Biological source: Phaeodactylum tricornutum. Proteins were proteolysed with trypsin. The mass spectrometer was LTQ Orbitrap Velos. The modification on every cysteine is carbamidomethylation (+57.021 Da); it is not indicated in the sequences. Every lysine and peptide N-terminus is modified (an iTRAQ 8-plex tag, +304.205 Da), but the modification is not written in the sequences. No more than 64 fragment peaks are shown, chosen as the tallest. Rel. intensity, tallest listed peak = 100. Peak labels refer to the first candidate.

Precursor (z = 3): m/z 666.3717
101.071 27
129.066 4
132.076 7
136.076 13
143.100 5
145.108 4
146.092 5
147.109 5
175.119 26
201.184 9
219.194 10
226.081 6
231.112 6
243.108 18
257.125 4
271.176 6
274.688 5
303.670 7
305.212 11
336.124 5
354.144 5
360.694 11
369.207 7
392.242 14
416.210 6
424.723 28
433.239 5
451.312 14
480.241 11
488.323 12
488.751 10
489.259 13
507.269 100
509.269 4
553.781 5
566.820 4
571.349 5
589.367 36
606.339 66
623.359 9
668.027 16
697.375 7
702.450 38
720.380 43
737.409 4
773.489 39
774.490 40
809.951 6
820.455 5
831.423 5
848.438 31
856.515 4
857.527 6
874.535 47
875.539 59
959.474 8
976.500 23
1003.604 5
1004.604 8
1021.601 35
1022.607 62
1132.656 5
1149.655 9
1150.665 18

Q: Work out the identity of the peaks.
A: {"101.07": "imm Q", "175.12": "y1", "243.11": "internal-NQ", "257.13": "internal-QQ", "271.18": "y2-NH3", "305.21": "whole tag", "392.24": "b1", "488.32": "y4", "489.26": "b2-H2O", "507.27": "b2", "566.82": "y10-NH3²⁺", "571.35": "y5-H2O", "589.37": "y5", "606.34": "b3", "702.45": "y6", "720.38": "b4", "737.41": "y13-NH3²⁺", "773.49": "y7", "831.42": "b5-NH3", "848.44": "b5", "856.52": "y8-H2O", "874.54": "y8", "959.47": "b6-NH3", "976.50": "b6", "1003.60": "y9-H2O", "1021.60": "y9", "1149.66": "y10"}

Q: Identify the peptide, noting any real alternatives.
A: SDVNQQFTALTTVLR (99%)

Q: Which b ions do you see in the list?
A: b1, b2, b3, b4, b5 and b6.

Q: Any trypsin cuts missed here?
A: None.

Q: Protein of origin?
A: BHLH domain-containing protein (PTTT1_LOCUS23165, A0A8J9SM20), residues 155 to 169.

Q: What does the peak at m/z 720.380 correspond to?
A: m/z: 720.380 | Ion: b4 | Description: the first 4 residues (SDVN), charge 1+